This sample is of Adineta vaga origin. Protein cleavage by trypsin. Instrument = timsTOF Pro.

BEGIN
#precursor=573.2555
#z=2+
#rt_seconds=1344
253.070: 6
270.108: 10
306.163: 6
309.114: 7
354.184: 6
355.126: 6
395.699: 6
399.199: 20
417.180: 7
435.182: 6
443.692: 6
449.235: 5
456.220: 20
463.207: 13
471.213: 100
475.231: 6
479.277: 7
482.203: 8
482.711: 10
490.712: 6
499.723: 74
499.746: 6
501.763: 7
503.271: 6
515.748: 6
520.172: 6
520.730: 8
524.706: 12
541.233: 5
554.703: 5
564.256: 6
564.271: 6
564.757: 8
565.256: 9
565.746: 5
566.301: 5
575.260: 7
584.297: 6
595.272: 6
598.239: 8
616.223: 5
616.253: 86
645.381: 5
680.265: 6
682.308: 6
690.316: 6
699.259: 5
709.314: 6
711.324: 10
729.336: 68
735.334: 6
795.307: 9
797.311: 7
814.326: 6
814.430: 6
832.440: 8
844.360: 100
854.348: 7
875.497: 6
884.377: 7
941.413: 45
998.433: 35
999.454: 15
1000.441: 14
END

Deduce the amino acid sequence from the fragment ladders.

Precursor (2+) at m/z 573.2555: neutral mass 1144.496 Da.

The y ions, taken from the C-terminus, build up from water plus a proton (19.018):
y ion 399.199: +380.181 = a gap of unknown composition
y ion 456.220: +57.021 = G
y ion 616.253: +160.033 = C(+57.02)
y ion 729.336: +113.083 = L/I
y ion 844.360: +115.024 = D
y ion 941.413: +97.053 = P
y ion 998.433: +57.020 = G
MH+ exceeds the last y ion by 147.07, corresponding to F

b ions: N-terminus first, starting mass one proton (1.007):
b ion 417.180: +416.173 = a gap of unknown composition
b ion 884.377: +467.197 = a gap of unknown composition
End of the b ladder to MH+ - H2O: 243.12 = tentatively D + K, or G + W, or R + S, order unknown

From b 884.377, y 399.199 and the neutral mass: 137.06 = H

These singly charged ions give only part of the sequence: FGPDLC(cam)GH[243.12 Da]. L is written for L/I.

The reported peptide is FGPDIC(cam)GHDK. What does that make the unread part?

DK weighs 243.122, for the gap of 243.12.
Whole peptide: calculated 1144.497 Da, measured 1144.496.

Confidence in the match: 99%
Peak assignments: {"270.108": "internal GPD", "399.199": "y3", "417.180": "b4", "456.220": "y4", "471.213": "y8++", "490.712": "y9-H2O++", "499.723": "y9++", "564.256": "precursor-H2O++", "564.757": "precursor-H2O++ M+1", "565.256": "precursor-H2O++ M+2", "598.239": "y5-H2O", "616.253": "y5", "711.324": "y6-H2O", "729.336": "y6", "844.360": "y7", "884.377": "b8", "941.413": "y8", "998.433": "y9"}